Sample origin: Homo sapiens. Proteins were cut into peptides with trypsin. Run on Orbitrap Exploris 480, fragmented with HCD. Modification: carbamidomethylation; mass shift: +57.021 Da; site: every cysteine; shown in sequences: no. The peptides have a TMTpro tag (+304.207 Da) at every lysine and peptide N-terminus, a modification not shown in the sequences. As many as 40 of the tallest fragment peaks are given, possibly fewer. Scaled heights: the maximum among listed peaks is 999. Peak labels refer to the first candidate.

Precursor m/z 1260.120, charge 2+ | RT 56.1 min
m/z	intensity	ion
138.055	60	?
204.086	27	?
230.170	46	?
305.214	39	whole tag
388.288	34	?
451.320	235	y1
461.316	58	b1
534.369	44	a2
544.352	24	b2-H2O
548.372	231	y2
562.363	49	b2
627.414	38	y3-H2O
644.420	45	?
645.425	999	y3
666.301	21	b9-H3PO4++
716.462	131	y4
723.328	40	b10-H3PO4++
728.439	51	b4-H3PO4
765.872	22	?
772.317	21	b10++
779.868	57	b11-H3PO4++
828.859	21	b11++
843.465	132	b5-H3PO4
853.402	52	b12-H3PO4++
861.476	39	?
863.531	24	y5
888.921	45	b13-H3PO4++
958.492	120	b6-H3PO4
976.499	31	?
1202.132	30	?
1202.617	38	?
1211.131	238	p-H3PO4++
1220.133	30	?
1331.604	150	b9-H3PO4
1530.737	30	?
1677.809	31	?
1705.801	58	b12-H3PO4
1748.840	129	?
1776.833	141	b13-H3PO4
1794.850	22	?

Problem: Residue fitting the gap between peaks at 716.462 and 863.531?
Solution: Delta = 147.069; match: phenylalanine (F) (residue mass 147.068).

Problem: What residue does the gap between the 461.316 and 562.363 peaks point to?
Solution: The gap amounts to 101.047; the matching residue is threonine (T) at residue mass 101.048.

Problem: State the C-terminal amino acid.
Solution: K, that is, lysine.

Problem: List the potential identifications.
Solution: RTPS[+79.9663]DDEEDNLFAPPK
Probability: 90%
Competing matches: RT[+79.9663]PSDDEEDNLFAPPK 5%

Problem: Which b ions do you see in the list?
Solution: b1, b2, b10 and b11.

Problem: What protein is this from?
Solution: WASH complex subunit 2A (WASHC2A, Q641Q2), residues 330 to 345 (shared; other genes: 1).

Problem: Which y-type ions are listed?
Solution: y1, y2, y3, y4 and y5.